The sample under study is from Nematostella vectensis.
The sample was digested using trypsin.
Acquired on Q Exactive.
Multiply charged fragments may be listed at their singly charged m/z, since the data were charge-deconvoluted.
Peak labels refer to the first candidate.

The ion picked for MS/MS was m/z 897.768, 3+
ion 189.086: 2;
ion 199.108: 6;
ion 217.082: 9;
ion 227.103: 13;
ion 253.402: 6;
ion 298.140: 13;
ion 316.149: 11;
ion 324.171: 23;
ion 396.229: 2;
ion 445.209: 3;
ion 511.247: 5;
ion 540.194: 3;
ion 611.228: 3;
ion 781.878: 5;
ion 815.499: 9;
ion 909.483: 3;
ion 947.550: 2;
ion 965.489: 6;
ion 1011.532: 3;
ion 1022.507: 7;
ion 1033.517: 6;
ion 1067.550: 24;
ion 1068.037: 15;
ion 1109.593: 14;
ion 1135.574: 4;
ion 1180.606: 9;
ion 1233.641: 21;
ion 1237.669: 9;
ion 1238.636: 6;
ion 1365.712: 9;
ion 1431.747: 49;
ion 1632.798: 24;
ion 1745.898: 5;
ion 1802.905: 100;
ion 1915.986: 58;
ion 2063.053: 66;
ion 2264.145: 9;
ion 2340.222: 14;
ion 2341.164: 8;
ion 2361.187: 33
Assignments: 1632.798 y13, 1745.898 y14 +I, 1802.905 y15 +G, 1915.986 y16 +I, 2063.053 y17 +F, 1067.550 y18²⁺ +A, 1180.606 y20²⁺ +PE, 217.082 b2 +ES, 1011.532 y8-NH3, 540.194 b5-H2O, 611.228 b6-H2O, 189.086 a2, 199.108 internal-PE-CO, 227.103 internal-PE, 298.140 internal-PEA, 445.209 internal-PEAF
Interpretation: ESDPEAFIGIAC[Carbamidomethyl]EMIPLEVVC[Carbamidomethyl]RR
Confidence: fairly high
Competing matches: none
Elemental formula: C115H187N31O37S3; Theoretical neutral mass: 2690.2866 Da; Share of listed intensity explained: 55%; Bond coverage: 8 of 22; Source protein: PurE domain-containing protein (NEMVEDRAFT_v1g142804, A7T273); Protein positions: 78-100; Protein's organism: Nematostella vectensis; Peptide ends: one end was not made by the enzyme; Residues whose order the peaks leave open: E1-S2, P4-E5, A11-R23